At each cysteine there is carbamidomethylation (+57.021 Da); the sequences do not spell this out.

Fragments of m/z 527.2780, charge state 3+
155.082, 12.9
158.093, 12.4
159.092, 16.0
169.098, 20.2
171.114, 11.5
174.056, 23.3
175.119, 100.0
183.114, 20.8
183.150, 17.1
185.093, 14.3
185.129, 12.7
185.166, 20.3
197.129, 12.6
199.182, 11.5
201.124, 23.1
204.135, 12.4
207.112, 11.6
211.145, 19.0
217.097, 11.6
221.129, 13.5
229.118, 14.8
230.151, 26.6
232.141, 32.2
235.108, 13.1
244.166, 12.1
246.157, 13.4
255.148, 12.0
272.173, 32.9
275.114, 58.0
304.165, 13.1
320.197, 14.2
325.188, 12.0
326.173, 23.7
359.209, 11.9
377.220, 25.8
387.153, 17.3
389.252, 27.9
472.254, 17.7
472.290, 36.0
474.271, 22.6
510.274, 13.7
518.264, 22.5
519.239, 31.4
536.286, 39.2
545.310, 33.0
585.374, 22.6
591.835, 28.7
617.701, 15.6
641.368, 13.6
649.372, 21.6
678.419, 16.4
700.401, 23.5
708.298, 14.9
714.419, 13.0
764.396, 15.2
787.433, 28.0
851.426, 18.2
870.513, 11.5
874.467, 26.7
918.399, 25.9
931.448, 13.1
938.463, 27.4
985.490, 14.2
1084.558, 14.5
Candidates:
1. TKFPAPSSDIM[+15.9949]TLR (0.99)
Modified residues: oxidation on M11
Elemental formula: C69H114N18O22S
Share of listed intensity explained: 44%
Species: Chlamydomonas reinhardtii
Measured neutral mass: 1578.812 Da
Stretches of unproven order: T1-K2, T12-L13
Interpreted peaks:
155.082, 12.9 (unknown)
158.093, 12.4 (y1-NH3+)
159.092, 16.0 (unknown)
169.098, 20.2 (unknown)
171.114, 11.5 (unknown)
174.056, 23.3 (unknown)
175.119, 100.0 (y1+)
183.114, 20.8 (unknown)
183.150, 17.1 (unknown)
185.093, 14.3 (unknown)
185.129, 12.7 (unknown)
185.166, 20.3 (unknown)
197.129, 12.6 (unknown)
199.182, 11.5 (unknown)
201.124, 23.1 (unknown)
204.135, 12.4 (unknown)
207.112, 11.6 (unknown)
211.145, 19.0 (unknown)
217.097, 11.6 (unknown)
221.129, 13.5 (unknown)
229.118, 14.8 (unknown)
230.151, 26.6 (b2+)
232.141, 32.2 (unknown)
235.108, 13.1 (unknown)
244.166, 12.1 (unknown)
246.157, 13.4 (unknown)
255.148, 12.0 (unknown)
272.173, 32.9 (unknown)
275.114, 58.0 (unknown)
304.165, 13.1 (unknown)
320.197, 14.2 (unknown)
325.188, 12.0 (y5++)
326.173, 23.7 (unknown)
359.209, 11.9 (b3-H2O+)
377.220, 25.8 (b3+)
387.153, 17.3 (internal PSSD)
389.252, 27.9 (y3+)
472.254, 17.7 (unknown)
472.290, 36.0 (y4-CH4SO+)
474.271, 22.6 (b4+)
510.274, 13.7 (unknown)
518.264, 22.5 (y9++)
519.239, 31.4 (unknown)
536.286, 39.2 (y4+)
545.310, 33.0 (b5+)
585.374, 22.6 (y5-CH4SO+)
591.835, 28.7 (unknown)
617.701, 15.6 (unknown)
641.368, 13.6 (unknown)
649.372, 21.6 (y5+)
678.419, 16.4 (unknown)
700.401, 23.5 (y6-CH4SO+)
708.298, 14.9 (unknown)
714.419, 13.0 (unknown)
764.396, 15.2 (y6+)
787.433, 28.0 (y7-CH4SO+)
851.426, 18.2 (y7+)
870.513, 11.5 (unknown)
874.467, 26.7 (y8-CH4SO+)
918.399, 25.9 (unknown)
931.448, 13.1 (b9+)
938.463, 27.4 (y8+)
985.490, 14.2 (unknown)
1084.558, 14.5 (unknown)

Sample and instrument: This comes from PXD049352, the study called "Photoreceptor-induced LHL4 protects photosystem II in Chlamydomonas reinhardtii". The biological material was derived from Chlamydomonas reinhardtii. Enzyme: trypsin. Acquisition was done on Orbitrap Exploris 480.